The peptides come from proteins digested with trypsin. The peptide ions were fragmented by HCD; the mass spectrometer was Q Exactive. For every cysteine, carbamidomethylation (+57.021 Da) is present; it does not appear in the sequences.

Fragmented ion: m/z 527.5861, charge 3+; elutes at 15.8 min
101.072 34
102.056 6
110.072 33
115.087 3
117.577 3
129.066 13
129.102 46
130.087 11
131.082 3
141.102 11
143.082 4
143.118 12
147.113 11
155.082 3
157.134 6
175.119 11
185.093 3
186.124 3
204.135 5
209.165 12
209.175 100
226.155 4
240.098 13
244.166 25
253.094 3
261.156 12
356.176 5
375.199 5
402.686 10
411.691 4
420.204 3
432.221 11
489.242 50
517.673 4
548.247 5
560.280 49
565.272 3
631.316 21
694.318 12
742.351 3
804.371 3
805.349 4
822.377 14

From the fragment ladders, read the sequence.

Neutral mass 1579.736 Da (precursor m/z 527.5861, 3+).

y series, read from the C-terminus, starting from water plus a proton (19.018):
y1 147.113: +128.095 = K
y2 204.135: +57.022 = G
y3 261.156: +57.021 = G
y(n) 375.199: +114.043 = a gap consistent with N, or G + G
y(n) 432.221: +57.022 = G
y(n) 489.242: +57.021 = G
y(n) 560.280: +71.038 = A
y(n) 631.316: +71.036 = A
Last y ion to whole peptide (MH+): 949.43 = a stretch that the mass alone does not identify

b series, N-terminal residue first, counted from a proton (1.007):
b(n) 565.272: +564.265 = a stretch that the mass alone does not identify
b(n) 694.318: +129.046 = E
b(n) 822.377: +128.059 = Q

Between the cleavages of b 822.377 and y 631.316, by the precursor mass: 128.06 = Q

Result: <gap 564.265>EQQAAGG<gap 114.043>GGK, incomplete where a mass is shown.

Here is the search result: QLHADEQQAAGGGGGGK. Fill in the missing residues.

564.265 Da is QLHAD, whose residues add up to 564.266.
114.043 Da is GG, whose residues add up to 114.043.
The whole peptide comes to 1579.734 Da, against 1579.736 measured.

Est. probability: 99%
Assigned peaks: 101.072 a1, 102.056 Imm-E, 110.072 Imm-H, 115.087 int AA-CO, 129.066 int AG, 129.102 y1-H2O, 130.087 y1-NH3, 131.082 y3(2+), 143.082 int AA, 147.113 y1, 186.124 y2-H2O, 204.135 y2, 261.156 y3, 375.199 y5, 402.686 b7-H2O(2+), 411.691 b7(2+), 432.221 y6, 489.242 y7, 548.247 b5-NH3, 560.280 y8, 565.272 b5, 631.316 y9, 694.318 b6, 742.351 y10-NH3, 804.371 b7-H2O, 805.349 b7-NH3, 822.377 b7